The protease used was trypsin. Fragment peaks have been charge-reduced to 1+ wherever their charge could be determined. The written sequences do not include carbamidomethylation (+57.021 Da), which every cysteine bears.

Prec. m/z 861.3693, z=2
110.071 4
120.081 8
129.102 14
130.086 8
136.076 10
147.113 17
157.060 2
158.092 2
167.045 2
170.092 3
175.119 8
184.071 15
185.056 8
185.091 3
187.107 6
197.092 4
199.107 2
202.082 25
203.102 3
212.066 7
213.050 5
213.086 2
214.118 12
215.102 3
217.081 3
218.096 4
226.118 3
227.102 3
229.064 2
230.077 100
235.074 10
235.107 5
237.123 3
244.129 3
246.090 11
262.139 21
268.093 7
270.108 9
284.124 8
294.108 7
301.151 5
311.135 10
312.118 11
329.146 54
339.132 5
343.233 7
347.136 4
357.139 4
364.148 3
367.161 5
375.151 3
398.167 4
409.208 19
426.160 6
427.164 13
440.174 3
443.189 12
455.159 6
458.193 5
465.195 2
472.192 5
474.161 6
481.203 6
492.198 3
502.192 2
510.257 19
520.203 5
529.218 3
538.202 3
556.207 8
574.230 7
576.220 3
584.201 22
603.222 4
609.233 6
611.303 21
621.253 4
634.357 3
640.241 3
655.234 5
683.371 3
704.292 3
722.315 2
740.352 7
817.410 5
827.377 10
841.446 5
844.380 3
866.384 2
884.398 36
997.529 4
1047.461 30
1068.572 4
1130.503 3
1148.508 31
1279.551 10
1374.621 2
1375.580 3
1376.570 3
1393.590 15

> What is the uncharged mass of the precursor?
M = (m/z − 1.00728) × 2 = 1720.724 Da.

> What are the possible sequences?
* NDVNMTYGSETTFDK: almost certain

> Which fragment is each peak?
120.081	imm. F
129.102	y1-H2O
130.086	y1-NH3
136.076	imm. Y
147.113	y1
185.091	TT-H2O internal
187.107	DV-CO internal
202.082	a2
203.102	TT internal
212.066	b2-H2O
213.050	b2-NH3
214.118	VN internal
215.102	DV internal
217.081	SE internal
218.096	NM-CO internal
230.077	b2
244.129	y2-H2O
246.090	NM internal
262.139	y2
301.151	a3
311.135	b3-H2O
312.118	b3-NH3
329.146	b3
347.136	NMT internal
364.148	TFD internal
375.151	GSET internal
409.208	y3
426.160	b4-NH3
443.189	b4
465.195	TTFD internal
510.257	y4
574.230	b5
611.303	y5
740.352	y6
827.377	y7
866.384	y8-H2O
884.398	y8
1047.461	y9
1130.503	y10-H2O
1148.508	y10
1279.551	y11
1375.580	y12-H2O
1376.570	y12-NH3
1393.590	y12

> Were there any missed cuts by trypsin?
The peptide contains none.

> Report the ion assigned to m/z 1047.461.
The ion observed at m/z 1047.461 is y9. It represents the last 9 residues (YGSETTFDK), charge 1+.

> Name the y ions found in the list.
y1, y2, y3, y4, y5, y6, y7, y8, y9, y10, y11 and y12.